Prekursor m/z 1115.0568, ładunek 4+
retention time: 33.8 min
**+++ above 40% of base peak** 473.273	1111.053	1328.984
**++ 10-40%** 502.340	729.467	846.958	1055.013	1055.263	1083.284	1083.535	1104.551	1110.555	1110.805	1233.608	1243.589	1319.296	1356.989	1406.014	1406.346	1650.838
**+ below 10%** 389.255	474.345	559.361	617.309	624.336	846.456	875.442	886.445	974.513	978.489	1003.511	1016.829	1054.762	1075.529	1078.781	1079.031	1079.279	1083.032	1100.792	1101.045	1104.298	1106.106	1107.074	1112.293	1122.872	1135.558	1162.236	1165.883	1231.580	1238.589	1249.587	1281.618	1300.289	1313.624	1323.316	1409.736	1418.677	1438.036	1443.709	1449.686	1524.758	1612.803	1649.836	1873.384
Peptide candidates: {"KLFIGGLSFETTDDSLREHFEKWGTLTDC[Carbamidomethyl]VVMRDPQTK": "fairly confident, 90%"}
Cleavages seen: 13 of 37
Organism: Homo sapiens
Stretches of unproven order: G6-L7, S8-D13, S15-L26, T27-D28, C29-V30, M32-D34, P35-K38
Annotated peaks:
b(3): 389.26
y(4): 473.27
a(4): 474.35
b(4): 502.34
b(5): 559.36
y(10)²⁺: 617.31
b(7): 729.47
y(7): 875.44
y(8): 974.51
y(24)³⁺: 978.49
b(26)³⁺: 1003.51
y(25)³⁺: 1016.83
y(36)⁴⁺: 1054.76
y(36)⁴⁺ iso1: 1055.01
y(36)⁴⁺ iso2: 1055.26
b(28)³⁺: 1075.53
y(37)⁴⁺: 1083.03
y(37)⁴⁺ iso1: 1083.28
y(37)⁴⁺ iso2: 1083.54
prec-H2O⁴⁺: 1110.56
prec-NH3⁴⁺: 1110.81
prec-NH3⁴⁺ iso1: 1111.05
y(10): 1233.61
y(31)³⁺: 1243.59
y(33)³⁺: 1300.29
y(34)³⁺: 1319.30
b(34)³⁺: 1328.98
y(35)³⁺: 1356.99
y(36)³⁺: 1406.01
y(36)³⁺ iso1: 1406.35
b(13): 1409.74
y(37)³⁺: 1443.71
y(12): 1449.69
b(14): 1524.76
b(28)²⁺: 1612.80

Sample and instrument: The sample derives from Homo sapiens. The sample: strain: HEK293T; material: cells; treatment: control immunoprecipitation. Protease used: trypsin. Note that fragmentation was by HCD.